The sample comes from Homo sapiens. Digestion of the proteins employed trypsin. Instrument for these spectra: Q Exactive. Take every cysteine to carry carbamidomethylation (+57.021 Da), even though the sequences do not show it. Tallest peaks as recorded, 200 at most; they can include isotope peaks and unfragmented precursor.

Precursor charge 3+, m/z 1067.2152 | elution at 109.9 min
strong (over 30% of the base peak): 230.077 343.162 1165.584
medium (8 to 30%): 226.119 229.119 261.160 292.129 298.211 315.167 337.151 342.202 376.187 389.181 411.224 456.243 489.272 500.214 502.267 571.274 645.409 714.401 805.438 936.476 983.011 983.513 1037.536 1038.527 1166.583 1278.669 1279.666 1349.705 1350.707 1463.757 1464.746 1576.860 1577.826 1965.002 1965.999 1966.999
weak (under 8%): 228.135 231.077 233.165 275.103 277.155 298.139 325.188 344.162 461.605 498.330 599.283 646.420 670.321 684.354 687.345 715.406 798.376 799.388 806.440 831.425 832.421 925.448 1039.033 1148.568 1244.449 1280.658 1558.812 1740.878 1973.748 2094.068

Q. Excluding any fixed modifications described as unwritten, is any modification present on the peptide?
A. Yes, it bears a heavy SILAC label on R26.

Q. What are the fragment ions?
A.
298.211: y2
645.409: y5
805.438: y6
936.476: y7
1037.536: y8
1165.584: y9
1278.669: y10
1349.705: y11
1463.757: y12
1576.860: y13
1965.002: y16
983.011: y16(2+)
230.077: b2
343.162: b3
456.243: b4
571.274: b5
684.354: b6
831.425: b7
1148.568: y9-NH3
1558.812: y13-H2O
315.167: a3
226.119: int QP
228.135: int NI
229.119: int ID
233.165: int LF-CO
261.160: int LF
277.155: int LY
292.129: int YQ
342.202: int IID
376.187: int DLF
389.181: int YQP
489.272: int IDLF
502.267: int LYQP
687.345: int PQYLNA
344.162: b3 isotope
806.440: y6 isotope
983.513: y16(2+) isotope
1166.583: y9 isotope
1279.666: y10 isotope
1280.658: y10 2nd isotope
1350.707: y11 isotope
1965.999: y16 isotope
1966.999: y16 2nd isotope

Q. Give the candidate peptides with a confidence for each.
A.
1. DNIIDLFLYQPQYLNAIQTMCPHILR(+10) [0.99]